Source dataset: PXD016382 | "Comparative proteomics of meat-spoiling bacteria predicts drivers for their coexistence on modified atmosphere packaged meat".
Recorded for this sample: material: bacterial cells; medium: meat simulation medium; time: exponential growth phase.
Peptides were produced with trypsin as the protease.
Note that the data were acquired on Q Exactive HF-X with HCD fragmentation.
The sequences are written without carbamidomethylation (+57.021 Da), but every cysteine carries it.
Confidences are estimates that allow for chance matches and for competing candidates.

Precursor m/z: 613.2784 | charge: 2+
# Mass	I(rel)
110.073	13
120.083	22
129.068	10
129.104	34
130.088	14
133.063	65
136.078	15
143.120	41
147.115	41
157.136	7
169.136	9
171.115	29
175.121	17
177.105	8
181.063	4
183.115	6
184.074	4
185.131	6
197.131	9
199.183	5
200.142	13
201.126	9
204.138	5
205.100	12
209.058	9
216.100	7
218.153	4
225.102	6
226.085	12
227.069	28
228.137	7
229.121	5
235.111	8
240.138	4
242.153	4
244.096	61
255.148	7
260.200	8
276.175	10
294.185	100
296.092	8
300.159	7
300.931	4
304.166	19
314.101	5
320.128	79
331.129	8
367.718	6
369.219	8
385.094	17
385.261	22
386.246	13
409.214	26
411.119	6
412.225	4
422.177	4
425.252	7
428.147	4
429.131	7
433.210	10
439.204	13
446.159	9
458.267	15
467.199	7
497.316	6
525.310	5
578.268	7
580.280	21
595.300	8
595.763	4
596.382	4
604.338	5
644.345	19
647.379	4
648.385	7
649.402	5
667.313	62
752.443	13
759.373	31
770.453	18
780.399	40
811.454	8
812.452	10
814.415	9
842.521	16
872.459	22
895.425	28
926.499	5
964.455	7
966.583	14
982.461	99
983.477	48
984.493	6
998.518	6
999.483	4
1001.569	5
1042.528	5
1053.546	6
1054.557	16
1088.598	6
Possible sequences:
1. DQSDLSFEER (0.99)
Mods: none
Elemental formula: C50H76N14O22
Error: +13.4 ppm
Explained intensity: 30%
Order not shown by the fragments: D1-Q2
Labelled peaks:
| m/z | ion |
|---|---|
| 120.083 | immonium F |
| 175.121 | y(1)+ |
| 216.100 | a(2)+ |
| 226.085 | b(2)-H2O+ |
| 227.069 | b(2)-NH3+ |
| 244.096 | b(2)+ |
| 304.166 | y(2)+ |
| 314.101 | b(3)-NH3+ |
| 331.129 | b(3)+ |
| 428.147 | b(4)-H2O+ |
| 429.131 | b(4)-NH3+ |
| 433.210 | y(3)+ |
| 446.159 | b(4)+ |
| 580.280 | y(4)+ |
| 667.313 | y(5)+ |
| 780.399 | y(6)+ |
| 895.425 | y(7)+ |
| 964.455 | y(8)-H2O+ |
| 982.461 | y(8)+ |